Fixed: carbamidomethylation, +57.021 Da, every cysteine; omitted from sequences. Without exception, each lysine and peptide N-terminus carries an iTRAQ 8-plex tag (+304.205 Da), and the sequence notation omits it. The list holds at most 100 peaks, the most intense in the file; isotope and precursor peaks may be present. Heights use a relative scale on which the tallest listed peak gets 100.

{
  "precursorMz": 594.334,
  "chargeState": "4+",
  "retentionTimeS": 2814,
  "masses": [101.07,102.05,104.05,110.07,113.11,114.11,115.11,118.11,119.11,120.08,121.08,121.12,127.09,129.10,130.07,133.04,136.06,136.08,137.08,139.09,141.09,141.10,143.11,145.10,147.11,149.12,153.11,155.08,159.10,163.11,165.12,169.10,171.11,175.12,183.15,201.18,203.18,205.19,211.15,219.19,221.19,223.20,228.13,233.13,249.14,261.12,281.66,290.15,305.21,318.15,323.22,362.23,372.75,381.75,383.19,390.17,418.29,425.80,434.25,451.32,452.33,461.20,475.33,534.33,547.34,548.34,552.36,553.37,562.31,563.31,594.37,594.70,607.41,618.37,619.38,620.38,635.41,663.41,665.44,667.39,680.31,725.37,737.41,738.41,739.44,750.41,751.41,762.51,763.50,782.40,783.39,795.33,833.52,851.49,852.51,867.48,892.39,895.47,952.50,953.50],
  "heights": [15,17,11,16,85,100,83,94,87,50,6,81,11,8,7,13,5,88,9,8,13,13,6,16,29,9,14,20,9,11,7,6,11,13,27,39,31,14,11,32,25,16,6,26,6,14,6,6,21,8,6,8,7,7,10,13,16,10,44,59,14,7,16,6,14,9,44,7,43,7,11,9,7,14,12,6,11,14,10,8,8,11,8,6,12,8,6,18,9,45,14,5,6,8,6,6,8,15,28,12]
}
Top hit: EQYGLGPYEAVTPLTK 0.99
Modified residues: only the fixed ones | Monoisotopic mass: 2373.3041 Da | Share of listed intensity explained: 53% | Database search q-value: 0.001 | Protein: TP53-binding protein 1 (TP53BP1, A0A452E2Y2) | Taxon: Capra hircus | Neutral mass: 2373.307 Da | Order not shown by the fragments: P7-T12
Fragment matches:
Imm-Q 101.07
Imm-E 102.05
tag reporter 113.11
tag reporter 114.11
tag reporter 115.11
tag reporter 118.11
tag reporter 119.11
tag reporter 121.12
Imm-Y 136.08
Imm-Y M+1 137.08
y4-18^2 372.75
y4^2 381.75
internal-PYE 390.17
b1 434.25
y1 451.32
y2 552.36
b2 562.31
b2 M+1 563.31
y3 665.44
b3 725.37
y4 762.51
b4 782.40
b4 M+1 783.39
a5 867.48
b5 895.47
b6 952.50
b6 M+1 953.50

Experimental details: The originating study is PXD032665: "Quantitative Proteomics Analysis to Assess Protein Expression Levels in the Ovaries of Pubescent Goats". Sample species: Capra hircus. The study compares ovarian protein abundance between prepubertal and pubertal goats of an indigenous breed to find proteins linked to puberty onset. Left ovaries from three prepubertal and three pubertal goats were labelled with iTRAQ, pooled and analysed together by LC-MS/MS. The sample: strain: Anhui white goat; material: ovary; itraq mix: prepubertal and pubertal ovaries. Digested with trypsin. The experiment used Q Exactive HF as its mass spectrometer.